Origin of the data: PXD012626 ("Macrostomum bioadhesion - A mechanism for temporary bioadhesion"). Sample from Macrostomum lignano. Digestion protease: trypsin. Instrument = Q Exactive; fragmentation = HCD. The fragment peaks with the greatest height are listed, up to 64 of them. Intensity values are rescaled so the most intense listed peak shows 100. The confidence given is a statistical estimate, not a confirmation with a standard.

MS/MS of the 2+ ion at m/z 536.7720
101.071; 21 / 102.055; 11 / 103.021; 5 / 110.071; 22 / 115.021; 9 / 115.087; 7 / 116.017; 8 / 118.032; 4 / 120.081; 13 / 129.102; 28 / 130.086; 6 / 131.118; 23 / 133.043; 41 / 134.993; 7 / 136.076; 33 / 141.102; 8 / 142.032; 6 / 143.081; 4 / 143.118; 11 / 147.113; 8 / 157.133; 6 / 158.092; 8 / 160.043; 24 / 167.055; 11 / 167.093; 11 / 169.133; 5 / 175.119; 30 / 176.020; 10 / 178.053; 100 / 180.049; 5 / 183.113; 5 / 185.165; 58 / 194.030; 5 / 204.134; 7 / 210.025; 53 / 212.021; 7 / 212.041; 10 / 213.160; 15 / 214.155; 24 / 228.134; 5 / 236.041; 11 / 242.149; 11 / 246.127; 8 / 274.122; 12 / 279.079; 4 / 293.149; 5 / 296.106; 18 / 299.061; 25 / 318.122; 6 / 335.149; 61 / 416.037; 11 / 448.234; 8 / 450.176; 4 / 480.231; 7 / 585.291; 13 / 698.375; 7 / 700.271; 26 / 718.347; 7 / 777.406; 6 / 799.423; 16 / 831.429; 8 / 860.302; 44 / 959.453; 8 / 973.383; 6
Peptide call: IC[+57.0215]TLHC[+57.0215]IR
Certainty: 0.90
Modifications: carbamidomethylation on C2 and carbamidomethylation on C6 | Theoretical neutral mass: 1071.5318 Da | Error: -2.2 ppm | Matched intensity: 18% | Bond coverage: 6 of 7 | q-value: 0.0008 | Stretches of unproven order: C6-I7
Fragment assignments: 175.119 [y1] | 448.234 [y3] | 585.291 [y4] | 293.149 [y4++] | 698.375 [y5] | 799.423 [y6] | 959.453 [y7] | 480.231 [y7++] | 274.122 [b2] | 158.092 [y1-NH3] | 246.127 [a2] | 110.071 [imm H] | 133.043 [imm C(cam)]